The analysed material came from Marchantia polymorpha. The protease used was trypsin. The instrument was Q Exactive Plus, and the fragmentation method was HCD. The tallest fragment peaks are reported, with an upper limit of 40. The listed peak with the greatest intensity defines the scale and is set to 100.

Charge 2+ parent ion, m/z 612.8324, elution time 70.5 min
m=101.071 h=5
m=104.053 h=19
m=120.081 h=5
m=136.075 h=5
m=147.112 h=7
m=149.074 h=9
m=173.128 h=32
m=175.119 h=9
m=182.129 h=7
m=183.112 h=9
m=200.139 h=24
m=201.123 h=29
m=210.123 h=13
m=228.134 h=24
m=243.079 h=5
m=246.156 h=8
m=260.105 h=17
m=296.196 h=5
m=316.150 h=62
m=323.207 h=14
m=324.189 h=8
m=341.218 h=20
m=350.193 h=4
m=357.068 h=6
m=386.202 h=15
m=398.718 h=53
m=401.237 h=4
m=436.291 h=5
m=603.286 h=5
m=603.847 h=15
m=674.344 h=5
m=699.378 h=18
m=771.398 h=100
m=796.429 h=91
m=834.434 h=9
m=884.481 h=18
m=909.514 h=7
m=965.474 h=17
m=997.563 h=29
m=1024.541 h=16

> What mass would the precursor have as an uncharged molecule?
1223.650 Da [(m/z − 1.00728) × 2].

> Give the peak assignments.
m/z 175.12: y1
m/z 699.38: y6
m/z 350.19: y6²⁺
m/z 796.43: y7
m/z 398.72: y7²⁺
m/z 909.51: y8
m/z 1024.54: y9
m/z 201.12: b2
m/z 316.15: b3
m/z 183.11: b2-H2O
m/z 173.13: a2
m/z 101.07: immonium Q

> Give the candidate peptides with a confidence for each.
SLDLPPIQGER, high, 99%
Likely co-fragmented peptide: QVIIPGELEAR (2+, m/z 612.85): b2 228.13, y2 246.16, b3 341.22, y6 674.34, y7 771.40, y8 884.48, y9 997.56